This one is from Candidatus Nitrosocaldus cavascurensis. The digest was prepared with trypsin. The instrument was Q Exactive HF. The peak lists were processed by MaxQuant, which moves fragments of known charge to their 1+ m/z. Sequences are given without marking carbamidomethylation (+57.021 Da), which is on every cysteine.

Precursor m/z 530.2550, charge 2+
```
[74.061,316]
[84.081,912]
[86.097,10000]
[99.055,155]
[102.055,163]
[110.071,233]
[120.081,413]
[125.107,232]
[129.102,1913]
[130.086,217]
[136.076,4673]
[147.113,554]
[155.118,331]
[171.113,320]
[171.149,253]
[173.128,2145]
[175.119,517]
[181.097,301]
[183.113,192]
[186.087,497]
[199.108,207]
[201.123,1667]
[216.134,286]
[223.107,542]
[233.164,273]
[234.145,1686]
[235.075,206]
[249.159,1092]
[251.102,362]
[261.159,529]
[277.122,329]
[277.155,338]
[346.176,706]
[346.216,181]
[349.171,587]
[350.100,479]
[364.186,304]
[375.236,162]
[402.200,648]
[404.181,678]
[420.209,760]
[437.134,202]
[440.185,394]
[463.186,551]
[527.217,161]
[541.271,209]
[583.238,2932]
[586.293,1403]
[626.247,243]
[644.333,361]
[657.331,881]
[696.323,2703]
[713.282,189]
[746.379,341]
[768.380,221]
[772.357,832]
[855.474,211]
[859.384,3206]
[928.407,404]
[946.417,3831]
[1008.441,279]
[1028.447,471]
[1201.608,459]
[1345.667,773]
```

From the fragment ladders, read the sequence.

For precursor m/z 530.2550 and charge 2+: neutral mass 1058.495 Da.

y series, read from the C-terminus, starting from water plus a proton (19.018):
y1 147.113: +128.095 = K
y2 234.145: +87.032 = S
y3 349.171: +115.026 = D
y4 420.209: +71.038 = A
y5 583.238: +163.029 = M(+31.99)
y6 696.323: +113.085 = L/I
y7 859.384: +163.061 = Y
y8 946.417: +87.033 = S
From the final y ion to the whole peptide (MH+): 113.09 = L/I

Series: b; read from: N-terminus; start: a proton (1.007):
b2 201.123: +200.116 = a gap that fits L/I + S, or T + V (order open)
b3 364.186: +163.063 = Y

So the match is LSYIM(diox)ADSK, and its mass works out to 1058.495 Da. The masses do not tell L from I, so that choice is not read from the ladders.

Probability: 0.90
Peak labels: 84.081: K-17 immonium, 86.097: L/I immonium, 129.102: y1-18, 130.086: y1-17, 136.076: Y immonium, 147.113: y1, 173.128: a2, 183.113: b2-18, 201.123: b2, 216.134: y2-18, 223.107: int SY-28, 234.145: y2, 235.075: int M(diox)A, 249.159: int YI-28, 251.102: int SY, 277.122: int IM(diox), 277.155: int YI, 346.176: b3-18, 349.171: y3, 350.100: int M(diox)AD, 364.186: b3, 402.200: y4-18, 420.209: y4, 437.134: int M(diox)ADS, 440.185: int YIM(diox), 463.186: int IM(diox)AD, 527.217: int SYIM(diox), 583.238: y5, 696.323: y6, 859.384: y7, 928.407: y8-18, 946.417: y8